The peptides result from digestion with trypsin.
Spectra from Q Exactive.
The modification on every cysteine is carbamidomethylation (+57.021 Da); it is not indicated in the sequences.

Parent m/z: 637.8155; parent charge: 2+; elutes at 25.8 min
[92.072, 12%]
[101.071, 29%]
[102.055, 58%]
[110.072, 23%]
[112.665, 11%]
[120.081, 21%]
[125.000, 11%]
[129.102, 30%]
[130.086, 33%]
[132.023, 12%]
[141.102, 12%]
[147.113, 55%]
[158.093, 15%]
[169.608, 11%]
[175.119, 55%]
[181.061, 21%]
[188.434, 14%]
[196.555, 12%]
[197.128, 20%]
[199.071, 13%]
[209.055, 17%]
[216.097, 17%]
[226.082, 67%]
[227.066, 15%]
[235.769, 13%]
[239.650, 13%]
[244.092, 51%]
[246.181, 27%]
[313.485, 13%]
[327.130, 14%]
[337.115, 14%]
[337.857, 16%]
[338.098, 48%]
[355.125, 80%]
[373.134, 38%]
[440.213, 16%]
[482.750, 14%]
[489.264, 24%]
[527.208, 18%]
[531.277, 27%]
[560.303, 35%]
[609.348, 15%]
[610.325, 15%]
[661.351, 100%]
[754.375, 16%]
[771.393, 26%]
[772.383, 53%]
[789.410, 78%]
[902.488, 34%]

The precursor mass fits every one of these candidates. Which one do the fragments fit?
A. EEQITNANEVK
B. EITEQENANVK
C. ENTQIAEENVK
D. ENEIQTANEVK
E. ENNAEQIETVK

D fits best. Matched b and y ions by option: 4 for A, 2 for B, 4 for C, 9 for D and 3 for E.

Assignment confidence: 99%
Fragment annotation:
immonium Q 101.071
a1 102.055
y1-H2O 129.102
y1-NH3 130.086
y1 147.113
a2 216.097
b2-H2O 226.082
b2-NH3 227.066
b2 244.092
y2 246.181
b3-H2O 355.125
b3 373.134
y4 489.264
y5 560.303
y6 661.351
y7-H2O 771.393
y7-NH3 772.383
y7 789.410
y8 902.488